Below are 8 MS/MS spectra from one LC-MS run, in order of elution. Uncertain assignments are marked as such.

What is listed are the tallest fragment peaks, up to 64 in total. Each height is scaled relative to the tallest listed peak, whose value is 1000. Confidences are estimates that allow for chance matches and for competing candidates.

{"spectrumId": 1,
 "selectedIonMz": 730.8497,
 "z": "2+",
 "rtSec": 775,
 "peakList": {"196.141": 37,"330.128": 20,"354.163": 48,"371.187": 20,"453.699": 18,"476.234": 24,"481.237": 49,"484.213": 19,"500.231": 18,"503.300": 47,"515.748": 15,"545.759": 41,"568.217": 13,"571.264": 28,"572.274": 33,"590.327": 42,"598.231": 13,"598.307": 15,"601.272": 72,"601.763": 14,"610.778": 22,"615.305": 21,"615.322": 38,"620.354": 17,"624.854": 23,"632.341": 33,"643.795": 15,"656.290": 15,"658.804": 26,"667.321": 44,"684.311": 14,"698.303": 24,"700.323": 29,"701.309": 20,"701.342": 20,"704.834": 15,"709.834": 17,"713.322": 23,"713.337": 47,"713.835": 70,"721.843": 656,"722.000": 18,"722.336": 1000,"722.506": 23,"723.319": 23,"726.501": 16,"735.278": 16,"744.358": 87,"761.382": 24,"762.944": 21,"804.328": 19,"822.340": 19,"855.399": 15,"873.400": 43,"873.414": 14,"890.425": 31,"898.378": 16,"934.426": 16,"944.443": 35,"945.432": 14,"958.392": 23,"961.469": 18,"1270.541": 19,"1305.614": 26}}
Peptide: QLEEAEEESQRI (prob. 0.90)
PTMs: none
Elemental formula: C59H97N17O26
Order not shown by the fragments: Q1-E3, S9-I12
Peak labels:
| m/z | ion |
|---|---|
| 354.16 | b3-NH3+ |
| 371.19 | b3+ |
| 481.24 | y8++ |
| 500.23 | b4+ |
| 503.30 | y4+ |
| 545.76 | y9++ |
| 571.26 | b5+ |
| 601.27 | y10-H2O++ |
| 601.76 | y10-NH3++ |
| 615.31 | y5-NH3+ |
| 632.34 | y5+ |
| 656.29 | b11-H2O++ |
| 700.32 | b6+ |
| 721.84 | p-H2O++ |
| 722.34 | p-NH3++ |
| 744.36 | y6-NH3+ |
| 761.38 | y6+ |
| 873.40 | y7-NH3+ |
| 890.43 | y7+ |
| 944.44 | y8-NH3+ |
| 958.39 | b8+ |
| 961.47 | y8+ |

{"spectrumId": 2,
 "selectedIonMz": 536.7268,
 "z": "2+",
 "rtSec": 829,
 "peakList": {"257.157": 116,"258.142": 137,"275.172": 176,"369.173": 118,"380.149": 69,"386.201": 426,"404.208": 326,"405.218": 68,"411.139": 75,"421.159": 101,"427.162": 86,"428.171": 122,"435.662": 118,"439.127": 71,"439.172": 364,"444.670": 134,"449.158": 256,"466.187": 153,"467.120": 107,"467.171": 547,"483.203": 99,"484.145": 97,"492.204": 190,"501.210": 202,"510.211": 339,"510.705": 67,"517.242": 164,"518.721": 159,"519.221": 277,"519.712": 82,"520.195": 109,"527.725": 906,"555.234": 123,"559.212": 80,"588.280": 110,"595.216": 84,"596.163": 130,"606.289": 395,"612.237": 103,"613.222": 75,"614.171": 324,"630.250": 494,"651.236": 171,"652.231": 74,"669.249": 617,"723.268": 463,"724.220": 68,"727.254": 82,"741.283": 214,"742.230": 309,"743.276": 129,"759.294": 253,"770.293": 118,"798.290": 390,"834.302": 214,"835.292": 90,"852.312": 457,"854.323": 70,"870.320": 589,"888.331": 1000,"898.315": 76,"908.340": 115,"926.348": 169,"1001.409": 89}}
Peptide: ALEEAMEQK with an aluminium ion in place of three protons (+23.958 Da) (unlocalised) (prob. 0.90)
Peak labels:
| m/z | ion |
|---|---|
| 258.14 | y2-NH3+ |
| 275.17 | y2+ |
| 380.15 | y6++ |
| 386.20 | y3-H2O+ |
| 404.21 | y3+ |
| 435.66 | y7-H2O++ |
| 444.67 | y7++ |
| 449.16 | b4-H2O+ |
| 467.17 | b4+ |
| 492.20 | y8-H2O++ |
| 501.21 | y8++ |
| 517.24 | y4-H2O+ |
| 520.20 | b5-H2O+ |
| 527.73 | p-H2O++ |
| 588.28 | y5-H2O+ |
| 606.29 | y5+ |
| 651.24 | b6-H2O+ |
| 669.25 | b6+ |
| 741.28 | y6-H2O+ |
| 759.29 | y6+ |
| 770.29 | a7+ |
| 798.29 | b7+ |
| 870.32 | y7-H2O+ |
| 888.33 | y7+ |
| 908.34 | b8-H2O+ |
| 926.35 | b8+ |
| 1001.41 | y8+ |

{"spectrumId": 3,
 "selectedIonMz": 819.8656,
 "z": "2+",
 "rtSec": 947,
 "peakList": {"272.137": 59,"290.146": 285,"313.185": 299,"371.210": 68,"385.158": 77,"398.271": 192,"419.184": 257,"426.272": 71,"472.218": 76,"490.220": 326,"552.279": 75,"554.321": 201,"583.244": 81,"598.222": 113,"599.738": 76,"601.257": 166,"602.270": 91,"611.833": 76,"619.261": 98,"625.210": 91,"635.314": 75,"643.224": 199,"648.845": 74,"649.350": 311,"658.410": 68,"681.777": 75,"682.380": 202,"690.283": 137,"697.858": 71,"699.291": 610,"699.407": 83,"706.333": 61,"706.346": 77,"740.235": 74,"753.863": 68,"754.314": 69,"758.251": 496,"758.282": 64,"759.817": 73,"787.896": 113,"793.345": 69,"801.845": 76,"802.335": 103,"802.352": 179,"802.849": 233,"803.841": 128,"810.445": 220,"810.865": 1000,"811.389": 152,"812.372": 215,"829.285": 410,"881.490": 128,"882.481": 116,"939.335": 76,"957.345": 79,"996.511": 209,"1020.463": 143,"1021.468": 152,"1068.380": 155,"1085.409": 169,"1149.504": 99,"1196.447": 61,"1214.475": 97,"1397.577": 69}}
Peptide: IQALQQQADEAEDR with an aluminium ion in place of three protons (+23.958 Da); the site is not settled (prob. 0.90)
Peak labels:
| m/z | ion |
|---|---|
| 272.14 | y2-H2O+ |
| 290.15 | y2+ |
| 313.19 | b3+ |
| 398.27 | a4+ |
| 419.18 | y3+ |
| 426.27 | b4+ |
| 472.22 | y4-H2O+ |
| 490.22 | y4+ |
| 554.32 | b5+ |
| 598.22 | y10-H2O++ |
| 625.21 | y5-H2O+ |
| 643.22 | y5+ |
| 682.38 | b6+ |
| 690.28 | y12-H2O++ |
| 699.29 | y12++ |
| 740.24 | y6-H2O+ |
| 754.31 | y13-H2O++ |
| 758.25 | y6+ |
| 810.45 | b7+ |
| 810.87 | p-H2O++ |
| 829.29 | y7+ |
| 881.49 | b8+ |
| 939.34 | y8-H2O+ |
| 957.35 | y8+ |
| 996.51 | b9+ |
| 1068.38 | y9-NH3+ |
| 1085.41 | y9+ |
| 1149.50 | b10+ |
| 1196.45 | y10-NH3+ |
| 1397.58 | y12+ |

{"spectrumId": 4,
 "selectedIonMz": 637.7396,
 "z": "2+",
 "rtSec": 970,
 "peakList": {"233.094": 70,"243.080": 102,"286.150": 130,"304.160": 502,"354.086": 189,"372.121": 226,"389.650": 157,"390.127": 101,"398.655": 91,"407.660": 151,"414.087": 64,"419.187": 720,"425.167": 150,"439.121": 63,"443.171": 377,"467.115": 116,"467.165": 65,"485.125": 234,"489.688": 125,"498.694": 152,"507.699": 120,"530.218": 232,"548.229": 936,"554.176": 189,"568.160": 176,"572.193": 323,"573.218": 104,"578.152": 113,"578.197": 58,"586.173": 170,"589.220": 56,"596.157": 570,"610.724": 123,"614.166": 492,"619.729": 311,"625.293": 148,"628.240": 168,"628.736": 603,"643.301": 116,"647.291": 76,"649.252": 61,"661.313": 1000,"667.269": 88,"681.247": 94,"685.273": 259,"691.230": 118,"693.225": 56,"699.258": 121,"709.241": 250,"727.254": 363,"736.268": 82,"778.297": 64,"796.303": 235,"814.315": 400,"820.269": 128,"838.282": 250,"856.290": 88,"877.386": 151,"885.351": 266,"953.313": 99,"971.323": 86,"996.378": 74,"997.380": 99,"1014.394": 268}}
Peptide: EMEAELEDER plus an aluminium ion in place of three protons (+23.958 Da), site not determined (prob. 0.90)
Peak labels:
| m/z | ion |
|---|---|
| 233.09 | a2+ |
| 243.08 | b2-H2O+ |
| 286.15 | y2-H2O+ |
| 304.16 | y2+ |
| 354.09 | int EAE[Cation:Al] |
| 372.12 | b3-H2O+ |
| 390.13 | b3+ |
| 398.66 | y6-H2O++ |
| 407.66 | y6++ |
| 419.19 | y3+ |
| 485.13 | int MEAE[Cation:Al] |
| 498.69 | y8-H2O++ |
| 507.70 | y8++ |
| 530.22 | y4-H2O+ |
| 548.23 | y4+ |
| 573.22 | y9++ |
| 586.17 | a5+ |
| 596.16 | b5-H2O+ |
| 614.17 | b5+ |
| 628.74 | p-H2O++ |
| 643.30 | y5-H2O+ |
| 661.31 | y5+ |
| 699.26 | a6+ |
| 709.24 | b6-H2O+ |
| 727.25 | b6+ |
| 796.30 | y6-H2O+ |
| 814.32 | y6+ |
| 838.28 | b7-H2O+ |
| 856.29 | b7+ |
| 885.35 | y7+ |
| 953.31 | b8-H2O+ |
| 971.32 | b8+ |
| 996.38 | y8-H2O+ |
| 1014.39 | y8+ |

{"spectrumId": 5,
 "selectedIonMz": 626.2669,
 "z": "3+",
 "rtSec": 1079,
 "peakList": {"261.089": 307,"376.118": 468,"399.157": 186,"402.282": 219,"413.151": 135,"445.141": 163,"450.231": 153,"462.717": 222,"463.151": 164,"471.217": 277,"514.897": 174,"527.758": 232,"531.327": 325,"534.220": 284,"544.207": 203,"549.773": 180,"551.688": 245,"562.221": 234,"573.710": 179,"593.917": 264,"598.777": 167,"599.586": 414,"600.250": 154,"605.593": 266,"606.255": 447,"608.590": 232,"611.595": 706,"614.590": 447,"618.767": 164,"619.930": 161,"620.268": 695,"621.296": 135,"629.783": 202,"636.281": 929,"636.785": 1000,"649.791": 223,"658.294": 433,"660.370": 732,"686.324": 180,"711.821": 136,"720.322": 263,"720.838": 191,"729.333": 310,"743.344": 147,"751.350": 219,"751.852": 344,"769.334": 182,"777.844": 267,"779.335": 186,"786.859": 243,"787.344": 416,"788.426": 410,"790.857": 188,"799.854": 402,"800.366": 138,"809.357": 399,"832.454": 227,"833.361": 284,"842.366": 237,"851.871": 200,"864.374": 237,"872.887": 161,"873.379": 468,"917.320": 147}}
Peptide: MEDSVGC[Carbamidomethyl]LETAEEVKR + an aluminium ion in place of three protons (+23.958 Da) (site open) (prob. 0.90)
Peak labels:
| m/z | ion |
|---|---|
| 261.09 | b2+ |
| 376.12 | b3+ |
| 402.28 | y3+ |
| 445.14 | b4-H2O+ |
| 463.15 | b4+ |
| 531.33 | y4+ |
| 534.22 | a5+ |
| 544.21 | b5-H2O+ |
| 549.77 | y9++ |
| 562.22 | b5+ |
| 620.27 | p-H2O+++ |
| 629.78 | y10++ |
| 649.79 | y11-NH3++ |
| 658.29 | y11++ |
| 660.37 | y5+ |
| 751.35 | y13++ |
| 751.85 | y13++ isotope |
| 799.85 | y14-H2O++ |
| 832.45 | y7+ |
| 864.37 | y15-H2O++ |
| 873.38 | y15++ |

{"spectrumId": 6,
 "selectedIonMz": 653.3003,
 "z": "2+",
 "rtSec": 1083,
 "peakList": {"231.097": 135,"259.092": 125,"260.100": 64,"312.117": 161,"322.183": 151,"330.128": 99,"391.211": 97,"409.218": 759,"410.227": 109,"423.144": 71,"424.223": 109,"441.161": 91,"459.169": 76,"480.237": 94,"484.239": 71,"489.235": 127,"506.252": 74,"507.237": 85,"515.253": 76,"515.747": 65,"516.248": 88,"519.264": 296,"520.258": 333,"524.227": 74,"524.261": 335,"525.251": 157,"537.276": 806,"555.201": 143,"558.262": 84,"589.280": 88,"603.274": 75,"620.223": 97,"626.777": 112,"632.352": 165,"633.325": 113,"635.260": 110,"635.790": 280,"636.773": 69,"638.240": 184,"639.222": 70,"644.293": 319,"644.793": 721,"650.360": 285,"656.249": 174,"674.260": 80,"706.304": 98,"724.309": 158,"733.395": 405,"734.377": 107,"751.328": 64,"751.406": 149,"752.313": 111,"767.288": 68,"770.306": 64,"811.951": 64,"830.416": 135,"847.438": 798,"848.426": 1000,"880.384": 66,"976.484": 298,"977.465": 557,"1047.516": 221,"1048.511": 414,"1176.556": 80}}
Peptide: EEAENT[Dehydrated]LQSFR (prob. 0.90)
PTMs: dehydration on T6
Elemental formula: C55H84N16O21
Order not shown by the fragments: F10-R11
Peak labels:
| m/z | ion |
|---|---|
| 231.10 | a2+ |
| 259.09 | b2+ |
| 312.12 | b3-H2O+ |
| 322.18 | y2+ |
| 330.13 | b3+ |
| 391.21 | y3-H2O+ |
| 409.22 | y3+ |
| 424.22 | y7++ |
| 441.16 | b4-H2O+ |
| 459.17 | b4+ |
| 515.25 | y9-H2O++ |
| 515.75 | y9-NH3++ |
| 519.26 | y4-H2O+ |
| 524.26 | y9++ |
| 537.28 | y4+ |
| 555.20 | b5-H2O+ |
| 632.35 | y5-H2O+ |
| 633.33 | y5-NH3+ |
| 638.24 | b6-H2O+ |
| 639.22 | b6-NH3+ |
| 644.29 | p-H2O++ |
| 644.79 | p-NH3++ |
| 650.36 | y5+ |
| 656.25 | b6+ |
| 733.40 | y6+ |
| 751.33 | b7-H2O+ |
| 752.31 | b7-NH3+ |
| 830.42 | y7-NH3+ |
| 847.44 | y7+ |
| 976.48 | y8+ |
| 1047.52 | y9+ |
| 1176.56 | y10+ |

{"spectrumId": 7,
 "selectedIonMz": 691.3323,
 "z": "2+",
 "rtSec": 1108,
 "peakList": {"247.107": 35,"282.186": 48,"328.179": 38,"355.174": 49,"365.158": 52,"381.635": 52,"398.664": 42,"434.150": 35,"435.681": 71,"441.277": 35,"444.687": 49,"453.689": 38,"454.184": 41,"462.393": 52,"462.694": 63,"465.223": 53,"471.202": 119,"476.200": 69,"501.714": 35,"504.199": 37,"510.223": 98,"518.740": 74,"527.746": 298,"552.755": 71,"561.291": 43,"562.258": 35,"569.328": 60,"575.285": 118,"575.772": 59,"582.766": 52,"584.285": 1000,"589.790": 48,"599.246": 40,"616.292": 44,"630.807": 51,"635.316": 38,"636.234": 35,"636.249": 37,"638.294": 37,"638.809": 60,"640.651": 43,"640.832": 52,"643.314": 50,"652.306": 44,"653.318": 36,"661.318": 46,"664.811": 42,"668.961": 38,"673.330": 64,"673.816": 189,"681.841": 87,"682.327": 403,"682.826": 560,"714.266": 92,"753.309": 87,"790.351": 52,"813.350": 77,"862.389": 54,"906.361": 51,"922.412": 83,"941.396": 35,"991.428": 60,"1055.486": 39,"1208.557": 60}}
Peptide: DVLLQVDDERR with an aluminium ion in place of three protons (+23.958 Da); the site is not settled (prob. 0.90)
Peak labels:
| m/z | ion |
|---|---|
| 398.66 | y6-NH3++ |
| 441.28 | b4+ |
| 462.69 | y7-NH3++ |
| 471.20 | y7++ |
| 518.74 | y8-H2O++ |
| 527.75 | y8++ |
| 569.33 | b5+ |
| 575.29 | y4+ |
| 575.77 | y9-NH3++ |
| 584.29 | y9++ |
| 682.33 | p-H2O++ |
| 682.83 | p-NH3++ |
| 714.27 | y5+ |
| 790.35 | b7-NH3+ |
| 813.35 | y6+ |
| 922.41 | b8+ |
| 941.40 | y7+ |

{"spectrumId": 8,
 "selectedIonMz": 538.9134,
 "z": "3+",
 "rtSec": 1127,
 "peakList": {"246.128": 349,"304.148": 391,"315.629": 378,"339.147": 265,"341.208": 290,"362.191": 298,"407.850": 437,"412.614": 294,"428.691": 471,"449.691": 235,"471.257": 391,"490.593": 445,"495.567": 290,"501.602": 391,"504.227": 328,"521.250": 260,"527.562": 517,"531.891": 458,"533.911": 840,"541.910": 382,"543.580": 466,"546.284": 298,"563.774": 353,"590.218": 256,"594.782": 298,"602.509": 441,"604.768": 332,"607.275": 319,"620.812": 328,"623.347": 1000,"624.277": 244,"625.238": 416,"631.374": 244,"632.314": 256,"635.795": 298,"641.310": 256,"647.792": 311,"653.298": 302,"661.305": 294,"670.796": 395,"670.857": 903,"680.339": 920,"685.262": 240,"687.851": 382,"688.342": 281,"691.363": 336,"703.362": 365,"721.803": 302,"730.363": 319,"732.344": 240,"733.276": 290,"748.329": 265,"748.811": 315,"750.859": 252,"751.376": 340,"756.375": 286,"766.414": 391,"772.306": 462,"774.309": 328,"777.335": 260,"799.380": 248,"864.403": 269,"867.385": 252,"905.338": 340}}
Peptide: not identified

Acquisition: Biological source: Homo sapiens. Immunoprecipitation coupled to mass spectrometry was used to find proteins interacting with Golm1 (GP73). A high-affinity anti-Golm1 monoclonal antibody or control IgG was used to pull down proteins from human cell line lysates, and proteins enriched in or exclusive to the Golm1 pull-down were considered putative partners. Sample conditions: strain: NCI-H295R; treatment: control IgG pull-down; extract: immunoprecipitation. The proteins had been digested by trypsin. Instrument used: Bruker Daltonics timsTOF series.